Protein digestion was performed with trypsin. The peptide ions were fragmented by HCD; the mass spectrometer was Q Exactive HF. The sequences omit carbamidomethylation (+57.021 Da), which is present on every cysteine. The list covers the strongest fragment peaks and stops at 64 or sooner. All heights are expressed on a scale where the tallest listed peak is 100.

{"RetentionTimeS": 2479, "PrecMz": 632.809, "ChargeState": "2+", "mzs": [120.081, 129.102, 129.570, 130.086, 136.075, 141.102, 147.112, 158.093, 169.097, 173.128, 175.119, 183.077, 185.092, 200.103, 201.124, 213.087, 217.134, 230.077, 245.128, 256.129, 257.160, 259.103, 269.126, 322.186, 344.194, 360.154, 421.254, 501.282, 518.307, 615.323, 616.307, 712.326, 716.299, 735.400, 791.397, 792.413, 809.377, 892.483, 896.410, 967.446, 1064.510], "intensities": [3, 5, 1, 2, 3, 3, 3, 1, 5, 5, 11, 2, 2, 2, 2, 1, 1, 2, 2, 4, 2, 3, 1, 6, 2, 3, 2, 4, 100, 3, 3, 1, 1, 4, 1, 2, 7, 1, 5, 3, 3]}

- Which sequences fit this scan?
  1. SLPASPSTSDFR (99%)

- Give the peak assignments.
  120.081  immonium F
158.093  y1-NH3
173.128  a2
175.119  y1
201.124  b2
256.129  int PAS
322.186  y2
712.326  y6
809.377  y7
896.410  y8
967.446  y9

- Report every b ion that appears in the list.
  b2.